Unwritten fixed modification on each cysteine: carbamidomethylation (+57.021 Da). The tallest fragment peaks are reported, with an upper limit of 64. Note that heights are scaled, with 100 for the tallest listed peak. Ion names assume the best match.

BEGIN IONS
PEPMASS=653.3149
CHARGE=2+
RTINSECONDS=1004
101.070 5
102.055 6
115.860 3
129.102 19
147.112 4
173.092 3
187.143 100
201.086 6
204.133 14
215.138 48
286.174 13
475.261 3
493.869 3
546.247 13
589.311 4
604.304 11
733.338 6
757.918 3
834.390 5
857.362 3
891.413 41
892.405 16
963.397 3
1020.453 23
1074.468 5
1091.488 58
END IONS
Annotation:
102.055  Imm-E
129.102  y1-H2O
147.112  y1
173.092  internal-AE-CO
187.143  a2
201.086  internal-AE
204.133  y2
215.138  b2
286.174  b3
475.261  y4
546.247  y10(2+)
604.304  y5
733.338  y6
834.390  y7
891.413  y8
1020.453  y9
1074.468  y10-NH3
1091.488  y10
Potential peptides: {"TLAEGTEERDGK": "99%"}
Mods: none | Precursor mass error: -4.3 ppm | Intensity explained: 90% | Organism: Mytilus edulis

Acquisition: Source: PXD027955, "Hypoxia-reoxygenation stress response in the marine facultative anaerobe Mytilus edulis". Sampled organism(s): Mytilus edulis. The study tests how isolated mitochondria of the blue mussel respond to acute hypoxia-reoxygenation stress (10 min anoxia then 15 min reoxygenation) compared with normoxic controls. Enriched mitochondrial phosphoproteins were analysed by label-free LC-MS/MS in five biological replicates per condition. Conditions of this sample: material: digestive gland mitochondria; extract: phosphoprotein enrichment; treatment: normoxic control. For digestion, trypsin was used. Analysis was carried out on Q Exactive.